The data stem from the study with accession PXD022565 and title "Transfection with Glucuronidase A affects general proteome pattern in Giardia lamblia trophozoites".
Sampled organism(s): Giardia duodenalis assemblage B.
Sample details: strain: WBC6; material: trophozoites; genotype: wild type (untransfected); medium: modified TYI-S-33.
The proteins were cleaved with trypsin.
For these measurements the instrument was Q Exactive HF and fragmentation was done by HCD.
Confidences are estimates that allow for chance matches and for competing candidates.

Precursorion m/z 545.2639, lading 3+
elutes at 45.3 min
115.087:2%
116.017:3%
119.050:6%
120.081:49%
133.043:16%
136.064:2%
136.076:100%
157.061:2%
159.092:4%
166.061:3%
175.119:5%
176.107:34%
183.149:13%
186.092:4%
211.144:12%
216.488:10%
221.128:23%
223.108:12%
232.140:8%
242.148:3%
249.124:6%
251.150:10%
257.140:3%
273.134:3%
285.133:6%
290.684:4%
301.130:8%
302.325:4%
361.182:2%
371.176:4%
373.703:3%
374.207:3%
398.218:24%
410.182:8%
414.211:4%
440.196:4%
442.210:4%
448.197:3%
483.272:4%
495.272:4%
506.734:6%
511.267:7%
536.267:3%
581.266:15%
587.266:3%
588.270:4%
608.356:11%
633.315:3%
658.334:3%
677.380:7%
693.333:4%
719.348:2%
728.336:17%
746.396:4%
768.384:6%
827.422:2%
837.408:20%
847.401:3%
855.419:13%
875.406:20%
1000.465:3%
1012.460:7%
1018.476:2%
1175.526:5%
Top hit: FTPLYHFFGYEGR
ID confidence: 0.99
Modifications: none | Calculated monoisotopic mass: 1632.7725 Da | Precursor mass error: -1.6 ppm | Bonds covered: 9 of 12 | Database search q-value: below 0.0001 | Taxon: Giardia duodenalis | Measured neutral mass: 1632.770 Da | Order taken from the database: F1-T2, P3-L4, G9-Y10
Marked peaks:
136.08 imm. Y
120.08 imm. F
221.13 a2
875.41 y7
728.34 y6
581.27 y5
183.15 PL-CO internal
211.14 PL internal
301.13 YH internal
232.14 y2
511.27 PLYH internal
1012.46 y8
249.12 b2
506.73 y8++
285.13 HF internal
175.12 y1
1175.53 y9
588.27 y9++
693.33 y11++
414.21 LYH internal
374.21 PLY internal
658.33 PLYHF internal
257.14 HF-CO internal
273.13 YH-CO internal
448.20 YHF internal
361.18 y3